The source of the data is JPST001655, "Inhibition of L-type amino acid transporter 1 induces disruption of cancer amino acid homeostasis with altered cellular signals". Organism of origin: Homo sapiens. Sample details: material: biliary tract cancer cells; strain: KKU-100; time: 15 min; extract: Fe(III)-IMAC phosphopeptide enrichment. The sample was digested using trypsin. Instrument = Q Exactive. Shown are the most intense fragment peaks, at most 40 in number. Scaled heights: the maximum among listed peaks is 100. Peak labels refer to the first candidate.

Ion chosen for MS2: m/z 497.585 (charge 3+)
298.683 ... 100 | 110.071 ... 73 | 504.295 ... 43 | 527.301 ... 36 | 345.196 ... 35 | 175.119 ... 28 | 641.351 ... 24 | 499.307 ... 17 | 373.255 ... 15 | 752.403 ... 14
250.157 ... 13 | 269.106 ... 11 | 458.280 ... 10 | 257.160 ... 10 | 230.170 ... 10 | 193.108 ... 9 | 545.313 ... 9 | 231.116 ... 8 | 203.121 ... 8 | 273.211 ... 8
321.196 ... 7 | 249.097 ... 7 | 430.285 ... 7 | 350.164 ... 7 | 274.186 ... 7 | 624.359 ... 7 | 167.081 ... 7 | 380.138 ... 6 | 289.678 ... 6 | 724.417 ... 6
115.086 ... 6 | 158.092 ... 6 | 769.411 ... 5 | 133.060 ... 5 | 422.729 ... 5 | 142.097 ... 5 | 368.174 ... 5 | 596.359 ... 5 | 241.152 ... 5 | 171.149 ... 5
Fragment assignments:
  175.119 y1
  274.186 y2
  373.255 y3
  504.295 y4
  641.351 y5
  769.411 y6
  345.196 b1
  458.280 b2
  158.092 y1-17
  257.160 y2-17
  527.301 b3-98
  624.359 b4-98
  430.285 a2
  203.121 internal-MV-28
  231.116 internal-MV
  269.106 internal-HM
  368.174 internal-HMV
  110.071 imm H
  230.170 tag ion
ID: (+229.16)-DLS(+79.97)PQHMVVR (0.99)
Mods: a TMT 6/10/11-plex tag on the N-terminus and phosphorylation on S3
Chemical formula: C58[13C]4H105N17[15N]O20PS
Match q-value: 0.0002
Source protein: Histidine--tRNA ligase, mitochondrial (HARS2, P49590)
Position in protein: 65-74